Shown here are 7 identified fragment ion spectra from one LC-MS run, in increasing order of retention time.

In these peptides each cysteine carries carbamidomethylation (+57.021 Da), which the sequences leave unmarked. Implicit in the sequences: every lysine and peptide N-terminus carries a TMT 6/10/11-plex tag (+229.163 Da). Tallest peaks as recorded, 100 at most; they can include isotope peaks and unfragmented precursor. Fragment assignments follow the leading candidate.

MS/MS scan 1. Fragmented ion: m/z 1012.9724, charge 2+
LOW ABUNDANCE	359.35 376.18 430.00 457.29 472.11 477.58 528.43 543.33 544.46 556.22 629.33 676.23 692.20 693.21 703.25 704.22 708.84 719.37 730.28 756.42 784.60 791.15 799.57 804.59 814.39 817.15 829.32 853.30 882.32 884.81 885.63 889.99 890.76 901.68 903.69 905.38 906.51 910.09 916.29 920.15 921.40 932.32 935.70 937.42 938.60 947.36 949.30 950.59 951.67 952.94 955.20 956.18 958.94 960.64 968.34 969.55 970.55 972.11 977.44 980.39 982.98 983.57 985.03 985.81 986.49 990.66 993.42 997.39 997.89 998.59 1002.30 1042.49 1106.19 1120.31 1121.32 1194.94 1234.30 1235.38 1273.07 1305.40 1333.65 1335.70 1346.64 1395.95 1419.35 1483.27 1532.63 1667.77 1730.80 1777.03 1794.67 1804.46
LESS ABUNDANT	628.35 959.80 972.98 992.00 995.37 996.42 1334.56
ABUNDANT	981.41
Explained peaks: 692.20 [y6] | 1333.65 [b10] | 693.21 [y6 iso1]
Candidates:
1. EALCGCSLNVPTM[Oxidation]DGR | probable
Chemical formula: C78[13C]4H138N23[15N]O29S3; Precursor error: -1.3 ppm; Backbone bonds with an ion: 1 of 15

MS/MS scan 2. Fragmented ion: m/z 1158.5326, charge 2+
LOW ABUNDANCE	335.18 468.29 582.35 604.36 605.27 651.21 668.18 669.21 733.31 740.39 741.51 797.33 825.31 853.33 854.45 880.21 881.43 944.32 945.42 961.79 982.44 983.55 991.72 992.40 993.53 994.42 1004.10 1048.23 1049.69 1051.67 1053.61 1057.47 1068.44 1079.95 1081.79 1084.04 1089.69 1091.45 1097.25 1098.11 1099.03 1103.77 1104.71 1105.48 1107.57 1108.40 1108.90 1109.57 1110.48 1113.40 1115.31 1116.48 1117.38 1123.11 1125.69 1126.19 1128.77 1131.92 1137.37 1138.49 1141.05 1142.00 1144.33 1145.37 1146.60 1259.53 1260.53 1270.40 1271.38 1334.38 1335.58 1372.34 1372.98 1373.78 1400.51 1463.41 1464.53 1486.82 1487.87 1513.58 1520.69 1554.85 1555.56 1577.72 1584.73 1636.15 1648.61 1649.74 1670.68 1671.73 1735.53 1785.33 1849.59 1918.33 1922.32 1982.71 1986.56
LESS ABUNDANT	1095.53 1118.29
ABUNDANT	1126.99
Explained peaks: 982.44 [b7] | 983.55 [b7 iso1]
Candidates:
1. THNSALEYNIFEGM[Oxidation]ECR | probable
Chemical formula: C95[13C]4H151N26[15N]O33S2; Precursor error: -0.3 ppm; Backbone bonds with an ion: 1 of 16

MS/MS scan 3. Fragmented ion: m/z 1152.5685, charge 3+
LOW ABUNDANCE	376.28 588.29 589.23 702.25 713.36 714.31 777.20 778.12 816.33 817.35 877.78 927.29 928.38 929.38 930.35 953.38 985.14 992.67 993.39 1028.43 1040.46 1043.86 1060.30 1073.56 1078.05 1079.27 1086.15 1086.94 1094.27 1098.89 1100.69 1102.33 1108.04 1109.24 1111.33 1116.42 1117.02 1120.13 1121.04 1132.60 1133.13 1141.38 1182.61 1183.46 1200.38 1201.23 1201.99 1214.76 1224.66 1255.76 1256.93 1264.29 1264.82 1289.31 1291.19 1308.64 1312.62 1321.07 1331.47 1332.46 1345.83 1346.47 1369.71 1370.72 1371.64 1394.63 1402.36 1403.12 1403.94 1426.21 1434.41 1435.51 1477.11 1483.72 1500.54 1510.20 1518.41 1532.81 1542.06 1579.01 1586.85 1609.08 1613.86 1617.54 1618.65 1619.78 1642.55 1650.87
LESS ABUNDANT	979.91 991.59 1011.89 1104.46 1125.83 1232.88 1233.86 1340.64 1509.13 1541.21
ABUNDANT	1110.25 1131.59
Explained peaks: 376.28 [y1 +K] | 816.33 [y5] | 929.38 [y6 +I] | 1011.89 [y16 2+] | 1125.83 [y18 2+ +ND] | 1232.88 [y20 2+ +LT] | 1340.64 [y22 2+ +VD] | 777.20 [b5] | 991.59 [b7 +VD] | 1104.46 [b8 +L] | 1321.07 [b22 2+] | 1541.21 [b26 2+] | 778.12 [b5 iso1] | 817.35 [y5 iso1] | 930.35 [y6 iso1] | 992.67 [b7 iso1]
Candidates:
1. M[Oxidation]NNGDVDLTNDRYSM[Oxidation]VGGNLVINNPDK | probable
Chemical formula: C138[13C]8H237N39[15N]2O51S2; Precursor error: -0.7 ppm; Backbone bonds with an ion: 8 of 26

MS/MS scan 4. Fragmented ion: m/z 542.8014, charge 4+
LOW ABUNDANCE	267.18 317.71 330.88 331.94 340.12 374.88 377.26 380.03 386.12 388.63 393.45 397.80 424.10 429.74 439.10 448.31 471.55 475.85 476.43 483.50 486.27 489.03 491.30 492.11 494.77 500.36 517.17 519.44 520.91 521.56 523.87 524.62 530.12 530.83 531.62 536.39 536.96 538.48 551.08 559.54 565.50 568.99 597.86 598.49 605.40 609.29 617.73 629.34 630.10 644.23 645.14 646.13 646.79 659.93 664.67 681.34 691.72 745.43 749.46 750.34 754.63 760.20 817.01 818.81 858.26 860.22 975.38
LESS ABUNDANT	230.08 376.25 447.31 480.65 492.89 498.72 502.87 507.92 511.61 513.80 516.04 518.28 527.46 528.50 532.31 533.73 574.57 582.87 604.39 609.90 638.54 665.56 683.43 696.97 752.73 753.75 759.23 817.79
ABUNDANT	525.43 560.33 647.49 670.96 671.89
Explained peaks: 376.25 [y1 +K] | 447.31 [y2 +A] | 518.28 [y3 +A] | 525.43 [y7 2+] | 582.87 [y8 2+ +D] | 696.97 [y10 2+ +VE] | 753.75 [y11 2+ +N] | 502.87 [b6 2+] | 560.33 [b7 2+ +D] | 609.90 [b8 2+ +V] | 683.43 [b9 2+ +F] | 647.49 [y4 or y9 2+] | 448.31 [y2 iso1] | 519.44 [y3 iso1]
Candidates:
1. FRENVEDVFREAAK | secure
Chemical formula: C91[13C]8H156N24[15N]2O28; Precursor error: -1.2 ppm; Backbone bonds with an ion: 9 of 13

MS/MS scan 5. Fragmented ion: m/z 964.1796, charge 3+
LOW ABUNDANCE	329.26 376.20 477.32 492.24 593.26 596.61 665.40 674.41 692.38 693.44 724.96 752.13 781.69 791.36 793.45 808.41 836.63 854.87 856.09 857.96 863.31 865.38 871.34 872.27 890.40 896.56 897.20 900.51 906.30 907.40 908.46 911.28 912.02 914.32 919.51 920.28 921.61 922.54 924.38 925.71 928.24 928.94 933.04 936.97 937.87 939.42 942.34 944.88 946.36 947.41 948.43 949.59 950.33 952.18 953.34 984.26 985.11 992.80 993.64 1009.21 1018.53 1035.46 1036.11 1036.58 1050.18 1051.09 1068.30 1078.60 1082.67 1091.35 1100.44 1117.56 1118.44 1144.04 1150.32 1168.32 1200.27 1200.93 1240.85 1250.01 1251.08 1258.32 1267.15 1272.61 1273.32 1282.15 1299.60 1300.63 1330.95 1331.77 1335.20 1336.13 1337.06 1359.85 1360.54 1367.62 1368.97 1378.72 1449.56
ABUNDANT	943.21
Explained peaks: 596.61 [y8 2+] | 1282.15 [y20 2+] | 906.30 [b6] | 907.40 [b6 iso1]
Candidates:
1. VYTVVDEM[Oxidation]FLAGEIRETSQTK | probable
Chemical formula: C122[13C]8H210N28[15N]2O41S; Precursor error: -1.0 ppm; Backbone bonds with an ion: 3 of 20

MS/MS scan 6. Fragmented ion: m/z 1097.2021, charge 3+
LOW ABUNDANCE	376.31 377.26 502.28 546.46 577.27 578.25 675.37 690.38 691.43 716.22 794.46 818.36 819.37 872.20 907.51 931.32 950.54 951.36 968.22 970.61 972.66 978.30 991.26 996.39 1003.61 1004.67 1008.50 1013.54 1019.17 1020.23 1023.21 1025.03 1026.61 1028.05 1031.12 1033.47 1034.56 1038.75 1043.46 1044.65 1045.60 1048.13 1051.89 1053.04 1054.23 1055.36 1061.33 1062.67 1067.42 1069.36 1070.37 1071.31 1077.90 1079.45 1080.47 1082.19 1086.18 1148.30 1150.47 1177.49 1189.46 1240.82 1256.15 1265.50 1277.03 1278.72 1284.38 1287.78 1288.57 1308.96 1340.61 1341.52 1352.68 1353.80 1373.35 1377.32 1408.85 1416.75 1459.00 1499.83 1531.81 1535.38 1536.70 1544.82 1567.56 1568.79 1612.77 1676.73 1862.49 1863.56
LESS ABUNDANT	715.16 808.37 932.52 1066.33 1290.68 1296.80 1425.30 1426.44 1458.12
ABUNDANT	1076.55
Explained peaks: 376.31 [y1 +K] | 1038.75 [y7] | 715.16 [y10 2+ +RFS] | 808.37 [y12 2+ +AD] | 1458.12 [b22 2+] | 1062.67 [a7]
Candidates:
1. FPLEM[Oxidation]QVYCFDADRFSSFEEAVK | probable
Chemical formula: C144[13C]8H223N31[15N]2O44S2; Precursor error: -1.0 ppm; Backbone bonds with an ion: 4 of 22

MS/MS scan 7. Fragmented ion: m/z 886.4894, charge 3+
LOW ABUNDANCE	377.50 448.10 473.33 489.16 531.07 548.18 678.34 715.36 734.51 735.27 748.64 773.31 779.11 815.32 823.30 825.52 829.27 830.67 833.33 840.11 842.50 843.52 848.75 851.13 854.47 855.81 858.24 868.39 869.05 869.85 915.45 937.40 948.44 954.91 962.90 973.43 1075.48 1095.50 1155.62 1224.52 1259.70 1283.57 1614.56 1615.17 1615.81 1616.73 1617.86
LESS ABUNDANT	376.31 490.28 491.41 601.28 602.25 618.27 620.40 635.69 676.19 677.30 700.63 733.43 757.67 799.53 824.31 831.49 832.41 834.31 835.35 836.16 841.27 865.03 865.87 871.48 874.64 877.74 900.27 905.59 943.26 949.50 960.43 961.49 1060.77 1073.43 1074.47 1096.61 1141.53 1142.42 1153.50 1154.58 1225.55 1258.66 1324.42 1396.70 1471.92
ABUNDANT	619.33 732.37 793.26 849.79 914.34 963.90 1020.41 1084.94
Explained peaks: 376.31 [y1 +K] | 490.28 [y2 +N] | 619.33 [y3 +E] | 732.37 [y4 +L] | 831.49 [y5 +V] | 960.43 [y6 +E] | 1073.43 [y7 +I] | 1258.66 [y9 +NA] | 799.53 [y12 2+ +PLE] | 700.63 [b10 2+] | 757.67 [b11 2+ +N] | 793.26 [b12 2+ +A] | 849.79 [b13 2+ +I] | 914.34 [b14 2+ +E] | 963.90 [b15 2+ +V] | 1020.41 [b16 2+ +L] | 1084.94 [b17 2+ +E] | 1141.53 [b18 2+ +N] | 601.28 [y3-H2O] | 715.36 [y4-NH3] | 377.50 [y1 iso1] | 491.41 [y2 iso1] | 620.40 [y3 iso1] | 733.43 [y4 iso1] | 832.41 [y5 iso1] | 961.49 [y6 iso1] | 1259.70 [y9 iso1]
Candidates:
1. REVVEMSPLENAIEVLENK | secure
Chemical formula: C110[13C]8H199N27[15N]2O37S; Precursor error: -1.8 ppm; Backbone bonds with an ion: 10 of 18

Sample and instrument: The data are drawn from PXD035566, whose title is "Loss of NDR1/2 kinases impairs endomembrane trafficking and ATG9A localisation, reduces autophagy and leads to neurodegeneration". Sample: Mus musculus. The sample: strain: C57BL/6J background; material: hippocampus; time: postnatal day 20; extract: total proteome (phospho-enrichment flow-through), high-pH reversed-phase fraction; tmt mix: 5 control and 5 Ndr1/2 double knockout hippocampi; fraction: high-pH fraction 4. Digested with trypsin. Data were collected with CID fragmentation on Orbitrap Eclipse. Fragments were measured at unit resolution, so match them within 0.5 m/z.